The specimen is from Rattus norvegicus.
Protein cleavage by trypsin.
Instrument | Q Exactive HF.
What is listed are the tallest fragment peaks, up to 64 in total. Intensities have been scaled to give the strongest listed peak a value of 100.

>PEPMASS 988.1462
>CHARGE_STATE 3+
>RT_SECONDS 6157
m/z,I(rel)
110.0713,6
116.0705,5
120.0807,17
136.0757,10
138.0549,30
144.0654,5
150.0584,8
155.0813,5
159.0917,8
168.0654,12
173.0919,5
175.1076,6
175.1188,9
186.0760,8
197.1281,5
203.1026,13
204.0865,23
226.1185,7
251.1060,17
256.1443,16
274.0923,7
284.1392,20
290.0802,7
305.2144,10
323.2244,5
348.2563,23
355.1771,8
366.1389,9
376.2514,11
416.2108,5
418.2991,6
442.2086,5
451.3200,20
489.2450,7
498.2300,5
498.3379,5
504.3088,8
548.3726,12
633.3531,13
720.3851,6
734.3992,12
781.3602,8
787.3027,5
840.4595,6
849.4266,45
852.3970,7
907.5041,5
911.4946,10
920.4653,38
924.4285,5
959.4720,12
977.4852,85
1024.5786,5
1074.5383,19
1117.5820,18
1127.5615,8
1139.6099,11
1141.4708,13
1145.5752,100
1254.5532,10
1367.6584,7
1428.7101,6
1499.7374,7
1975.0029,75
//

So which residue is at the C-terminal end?
Methionine, i.e. M.

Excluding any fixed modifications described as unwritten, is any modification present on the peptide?
Yes. Mods: a TMTpro tag on the N-terminus and carbamidomethylation on C19.

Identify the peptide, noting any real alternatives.
[TMTpro]-AQETDAGPAPWASGPNAAC[Carbamidomethyl]ELVLTTM 99%

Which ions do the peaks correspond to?
150.0584 [y1]; 155.0813 [internal-GP]; 159.0917 [immonium W]; 175.1076 [internal-TT-CO]; 203.1026 [internal-TT]; 226.1185 [internal-AGP]; 251.1060 [y2]; 256.1443 [internal-PW-CO]; 284.1392 [internal-PW]; 290.0802 [internal-C[Carbamidomethyl]E]; 305.2144 [cleaved tag]; 348.2563 [a1]; 355.1771 [internal-APW]; 376.2514 [b1]; 442.2086 [internal-PWAS]; 504.3088 [b2]; 633.3531 [b3]; 734.3992 [b4]; 849.4266 [b5]; 920.4653 [b6]; 959.4720 [b7-H2O]; 977.4852 [b7]; 1074.5383 [b8]; 1117.5820 [a9]; 1127.5615 [b9-H2O]; 1145.5752 [b9]; 1428.7101 [b11]; 1499.7374 [b12]

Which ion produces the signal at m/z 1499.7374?
Peak m/z 1499.7374 -> b12: the first 12 residues (AQETDAGPAPWA), charge 1+.